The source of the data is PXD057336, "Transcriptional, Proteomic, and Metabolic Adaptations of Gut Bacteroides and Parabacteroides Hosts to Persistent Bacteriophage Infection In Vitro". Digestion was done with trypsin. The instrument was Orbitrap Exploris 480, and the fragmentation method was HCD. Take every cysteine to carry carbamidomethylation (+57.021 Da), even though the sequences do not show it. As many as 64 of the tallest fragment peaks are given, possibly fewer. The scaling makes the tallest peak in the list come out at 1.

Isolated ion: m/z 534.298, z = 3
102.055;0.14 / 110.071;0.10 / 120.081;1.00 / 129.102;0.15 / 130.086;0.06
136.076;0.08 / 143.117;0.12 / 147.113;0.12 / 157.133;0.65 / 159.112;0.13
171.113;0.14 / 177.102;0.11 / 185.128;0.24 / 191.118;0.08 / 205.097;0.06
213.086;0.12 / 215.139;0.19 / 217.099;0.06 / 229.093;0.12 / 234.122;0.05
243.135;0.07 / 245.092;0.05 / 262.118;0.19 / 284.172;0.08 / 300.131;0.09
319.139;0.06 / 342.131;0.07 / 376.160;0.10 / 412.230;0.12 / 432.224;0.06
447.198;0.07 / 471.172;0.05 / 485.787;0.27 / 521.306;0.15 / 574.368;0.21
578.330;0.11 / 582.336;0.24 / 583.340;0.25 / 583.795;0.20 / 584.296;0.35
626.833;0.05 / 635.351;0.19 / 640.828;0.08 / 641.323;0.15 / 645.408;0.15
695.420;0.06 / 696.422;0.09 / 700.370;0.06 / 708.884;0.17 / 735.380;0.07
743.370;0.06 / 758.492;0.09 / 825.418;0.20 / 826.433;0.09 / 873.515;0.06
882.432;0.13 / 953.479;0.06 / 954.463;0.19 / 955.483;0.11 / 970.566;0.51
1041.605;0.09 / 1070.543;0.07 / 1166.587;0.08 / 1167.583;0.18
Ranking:
1. ALFNNAPDLAGTIRK, probability 99%
Modified residues: none
Calculated monoisotopic mass: 1599.8733 Da
Explained intensity: 57%
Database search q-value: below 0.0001
Order not shown by the fragments: A1-L2, G11-R14
Annotation: F immonium at 120.081 | a2 at 157.133 | y9 at 970.566 | y9 2+ at 485.787 | b2 at 185.128 | y5 at 574.368 | FN internal at 262.118 | y12 2+ at 635.351 | TI internal at 215.139 | b12-H2O at 1167.583 | y13 2+ at 708.884 | y1-H2O at 129.102 | y6 at 645.408 | y10 2+ at 521.306 | PD internal at 213.086 | NN internal at 229.093 | y1 at 147.113 | y11 2+ at 578.330 | FNN internal at 376.160 | y10 at 1041.605 | y7 at 758.492 | NNA internal at 300.131 | FNNA internal at 447.198 | y8 at 873.515 | y1-NH3 at 130.086 | y13-NH3 2+ at 700.370 | y12-NH3 2+ at 626.833 | FN-CO internal at 234.122
Probable second peptide in the scan: IGFNPDEEIGLGAHK/3 at m/z 532.94, with b2 at 171.113 | y2 at 284.172 | y4 at 412.230 | b4 at 432.224 | y6 at 582.336 | y7 at 695.420